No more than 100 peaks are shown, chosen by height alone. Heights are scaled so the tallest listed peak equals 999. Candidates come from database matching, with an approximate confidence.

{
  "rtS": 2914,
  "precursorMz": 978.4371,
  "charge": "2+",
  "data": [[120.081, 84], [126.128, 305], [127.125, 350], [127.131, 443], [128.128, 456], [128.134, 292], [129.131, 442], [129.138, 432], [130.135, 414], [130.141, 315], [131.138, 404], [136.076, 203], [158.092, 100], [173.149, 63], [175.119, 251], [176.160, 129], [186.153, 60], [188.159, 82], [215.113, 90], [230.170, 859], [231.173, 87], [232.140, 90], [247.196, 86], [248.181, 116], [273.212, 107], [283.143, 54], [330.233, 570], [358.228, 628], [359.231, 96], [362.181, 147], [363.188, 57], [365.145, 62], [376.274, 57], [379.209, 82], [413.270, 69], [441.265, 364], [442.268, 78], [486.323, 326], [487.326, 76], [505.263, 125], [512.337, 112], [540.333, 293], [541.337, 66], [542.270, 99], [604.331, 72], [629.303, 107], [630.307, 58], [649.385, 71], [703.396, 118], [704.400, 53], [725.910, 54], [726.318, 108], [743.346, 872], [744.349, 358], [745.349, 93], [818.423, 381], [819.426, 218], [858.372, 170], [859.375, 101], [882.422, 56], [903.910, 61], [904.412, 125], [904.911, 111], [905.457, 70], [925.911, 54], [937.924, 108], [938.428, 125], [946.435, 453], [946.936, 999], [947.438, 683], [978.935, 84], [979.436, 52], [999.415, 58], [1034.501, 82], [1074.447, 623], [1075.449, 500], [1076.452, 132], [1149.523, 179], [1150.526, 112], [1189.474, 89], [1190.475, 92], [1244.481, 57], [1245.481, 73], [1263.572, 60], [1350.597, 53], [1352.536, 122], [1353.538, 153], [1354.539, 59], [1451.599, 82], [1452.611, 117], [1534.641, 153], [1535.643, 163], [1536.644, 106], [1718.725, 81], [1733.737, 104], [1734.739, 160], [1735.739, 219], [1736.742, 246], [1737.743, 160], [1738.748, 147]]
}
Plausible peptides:
  [TMT6plex]-QM[Oxidation]VYDSEDNSYFGR, probability 0.99
PTMs: a TMT 6/10/11-plex tag on the N-terminus and oxidation on M2
Theoretical neutral mass: 1954.8570 Da
Intensity explained: 82%
Cleavages seen: 12 of 13
Protein: Sodium/potassium-transporting ATPase subunit beta-2 (nrv2, Q24048)
Taxon: Drosophila melanogaster
Measured neutral mass: 1954.860 Da
Residues whose order the peaks leave open: S6-E7
Ions assigned: 175.119 = y(1) +R; 232.140 = y(2) +G; 379.209 = y(3) +F; 542.270 = y(4) +Y; 629.303 = y(5) +S; 743.346 = y(6) +N; 858.372 = y(7) +D; 1074.447 = y(9) +SE; 1189.474 = y(10) +D; 1352.536 = y(11) +Y; 1451.599 = y(12) +V; 358.228 = b(1) +[TMT6plex]-Q; 505.263 = b(2) +M[Oxidation]; 604.331 = b(3) +V; 882.422 = b(5) +YD; 158.092 = y(1)-NH3; 215.113 = y(2)-NH3; 362.181 = y(3)-NH3; 1534.641 = y(13)-CH4SO; 441.265 = b(2)-CH4SO; 540.333 = b(3)-CH4SO; 703.396 = b(4)-CH4SO; 818.423 = b(5)-CH4SO; 905.457 = b(6)-CH4SO; 1034.501 = b(7)-CH4SO; 1149.523 = b(8)-CH4SO; 1263.572 = b(9)-CH4SO; 1350.597 = b(10)-CH4SO; 330.233 = a(1); 946.435 = parent-CH4SO 2+; 365.145 = NSY internal; 120.081 = immonium F; 136.076 = immonium Y; 230.170 = intact tag; 126.128 = reporter; 127.125 = reporter; 127.131 = reporter; 128.128 = reporter; 128.134 = reporter; 129.131 = reporter; 129.138 = reporter; 130.135 = reporter; 130.141 = reporter; 131.138 = reporter; 231.173 = intact tag M+1; 359.231 = b(1) M+1; 363.188 = y(3)-NH3 M+1; 442.268 = b(2)-CH4SO M+1; 541.337 = b(3)-CH4SO M+1; 630.307 = y(5) M+1; 704.400 = b(4)-CH4SO M+1; 744.349 = y(6) M+1; 745.349 = y(6) M+2; 819.426 = b(5)-CH4SO M+1; 859.375 = y(7) M+1; 946.936 = parent-CH4SO 2+ M+1; 947.438 = parent-CH4SO 2+ M+2; 1075.449 = y(9) M+1; 1076.452 = y(9) M+2; 1150.526 = b(8)-CH4SO M+1; 1190.475 = y(10) M+1; 1353.538 = y(11) M+1; 1354.539 = y(11) M+2; 1452.611 = y(12) M+1; 1535.643 = y(13)-CH4SO M+1; 1536.644 = y(13)-CH4SO M+2

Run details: The sample was obtained from Drosophila melanogaster. Recorded for this sample: run type: fraction series; strain: w1118; material: thorax (skeletal muscle), male; mixed conditions: age 1 week and 8 weeks; fraction: 10. Proteins were proteolysed with trypsin. Peptides were fragmented with HCD and the spectra were recorded on Orbitrap Fusion.